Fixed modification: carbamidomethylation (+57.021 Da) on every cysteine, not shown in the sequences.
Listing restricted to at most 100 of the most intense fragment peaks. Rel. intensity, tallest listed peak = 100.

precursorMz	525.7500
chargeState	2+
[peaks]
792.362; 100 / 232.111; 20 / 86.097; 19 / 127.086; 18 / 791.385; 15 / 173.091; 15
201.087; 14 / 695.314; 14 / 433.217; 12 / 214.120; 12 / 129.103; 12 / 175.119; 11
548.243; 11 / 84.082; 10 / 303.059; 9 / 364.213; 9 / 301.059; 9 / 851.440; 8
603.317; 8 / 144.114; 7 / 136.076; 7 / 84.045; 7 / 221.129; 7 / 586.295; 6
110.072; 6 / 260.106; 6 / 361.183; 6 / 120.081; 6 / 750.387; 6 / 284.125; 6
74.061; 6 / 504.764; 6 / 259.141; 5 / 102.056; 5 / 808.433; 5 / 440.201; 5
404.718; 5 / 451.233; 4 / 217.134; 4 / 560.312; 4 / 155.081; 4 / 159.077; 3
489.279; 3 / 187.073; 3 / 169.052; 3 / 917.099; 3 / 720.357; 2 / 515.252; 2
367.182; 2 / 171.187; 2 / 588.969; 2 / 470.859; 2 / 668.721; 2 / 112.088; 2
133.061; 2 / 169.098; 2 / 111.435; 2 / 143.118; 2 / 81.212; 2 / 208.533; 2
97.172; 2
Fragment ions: nothing assigned
Leading candidate: no reliable match

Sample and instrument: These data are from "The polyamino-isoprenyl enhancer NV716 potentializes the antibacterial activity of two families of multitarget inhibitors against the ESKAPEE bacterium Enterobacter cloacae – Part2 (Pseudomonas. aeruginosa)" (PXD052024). The biological material was derived from Pseudomonas aeruginosa BWHPSA046. Recorded for this sample: strain: PAO1; material: total cell lysate; extract: streptavidin enrichment of desthiobiotin-clicked proteins. Digestion of the proteins employed trypsin. The mass spectrometer used for acquisition was Q Exactive Plus. These are deconvoluted peaks, so an ion of higher charge, the precursor included, can appear at its 1+ m/z.